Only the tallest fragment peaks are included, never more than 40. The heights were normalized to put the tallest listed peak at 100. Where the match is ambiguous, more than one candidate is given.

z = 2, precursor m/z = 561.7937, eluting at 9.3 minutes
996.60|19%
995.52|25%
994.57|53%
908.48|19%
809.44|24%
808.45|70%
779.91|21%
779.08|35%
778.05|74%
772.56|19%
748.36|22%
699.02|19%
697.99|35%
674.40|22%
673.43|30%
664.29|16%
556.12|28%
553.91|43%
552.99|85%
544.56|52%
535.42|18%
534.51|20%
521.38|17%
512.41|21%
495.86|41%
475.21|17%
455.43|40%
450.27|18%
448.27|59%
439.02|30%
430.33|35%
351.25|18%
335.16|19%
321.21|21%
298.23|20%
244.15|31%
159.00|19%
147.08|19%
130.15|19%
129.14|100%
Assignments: 147.08 [y1 +K], 321.21 [y3 +SS], 521.38 [y5 +TV], 808.45 [y8 +TAD], 994.57 [y9 +W], 129.14 [y1-H2O], 298.23 [b2-NH3], 552.99 [precursor-H2O²⁺], 159.00 [imm W], 809.44 [y8+i], 995.52 [y9+i]
Match: KWTADTVSSK
ID confidence: 0.99
Calculated mass: 1121.5717 Da | Explained intensity: 35% | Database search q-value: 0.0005 | Source protein: UPF0606 protein KIAA1549L (KIAA1549L, Q6ZVL6) | Protein positions: 625-634 | Organism: Homo sapiens

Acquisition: Species: Homo sapiens. The digest was prepared with trypsin. Instrument = Orbitrap Fusion Lumos. Fragment masses are of low resolution, good to about 0.5 m/z.